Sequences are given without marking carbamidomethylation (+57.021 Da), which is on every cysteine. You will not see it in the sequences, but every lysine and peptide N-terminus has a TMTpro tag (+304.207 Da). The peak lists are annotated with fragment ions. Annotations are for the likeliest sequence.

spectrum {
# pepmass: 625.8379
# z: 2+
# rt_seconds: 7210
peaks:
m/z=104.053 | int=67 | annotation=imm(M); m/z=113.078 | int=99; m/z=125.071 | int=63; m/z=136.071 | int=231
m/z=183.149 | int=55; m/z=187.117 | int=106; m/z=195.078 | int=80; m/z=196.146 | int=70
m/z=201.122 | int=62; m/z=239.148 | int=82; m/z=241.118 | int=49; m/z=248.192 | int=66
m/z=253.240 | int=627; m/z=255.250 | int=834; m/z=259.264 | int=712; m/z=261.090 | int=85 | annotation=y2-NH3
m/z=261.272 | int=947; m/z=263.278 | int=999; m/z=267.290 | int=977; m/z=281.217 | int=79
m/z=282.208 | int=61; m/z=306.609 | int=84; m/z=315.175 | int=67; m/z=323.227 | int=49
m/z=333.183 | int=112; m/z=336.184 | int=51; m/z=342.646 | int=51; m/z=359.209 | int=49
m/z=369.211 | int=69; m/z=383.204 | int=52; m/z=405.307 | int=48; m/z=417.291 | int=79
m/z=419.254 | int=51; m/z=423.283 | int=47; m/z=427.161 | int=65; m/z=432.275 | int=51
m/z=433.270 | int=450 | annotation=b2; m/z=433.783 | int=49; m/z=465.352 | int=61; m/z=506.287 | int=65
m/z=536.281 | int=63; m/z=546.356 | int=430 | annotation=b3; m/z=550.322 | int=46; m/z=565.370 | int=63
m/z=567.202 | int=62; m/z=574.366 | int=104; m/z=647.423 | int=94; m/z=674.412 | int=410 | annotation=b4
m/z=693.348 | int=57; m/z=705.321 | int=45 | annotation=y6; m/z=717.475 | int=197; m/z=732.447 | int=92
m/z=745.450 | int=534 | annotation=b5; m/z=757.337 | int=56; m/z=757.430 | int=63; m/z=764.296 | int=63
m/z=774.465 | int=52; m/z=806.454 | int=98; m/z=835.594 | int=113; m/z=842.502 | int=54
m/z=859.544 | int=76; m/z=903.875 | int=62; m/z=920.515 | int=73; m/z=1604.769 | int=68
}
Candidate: GALQAIDQM (0.95)
Elemental formula: C47[13C]7H92N12[15N]2O17S; Calculated monoisotopic mass: 1249.6661 Da; Error: -3.9 ppm; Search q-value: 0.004; Species: Cricetulus griseus; Peptide ends: one end was not made by the enzyme

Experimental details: Organism: Cricetulus griseus. Sample details: run type: fraction series; strain: CHO-K1 GS; material: cells; extract: tryptic peptides, high pH reversed-phase fraction; fraction: fraction 2. Proteins were cut into peptides with trypsin. Tandem mass spectra were obtained on timsTOF Pro.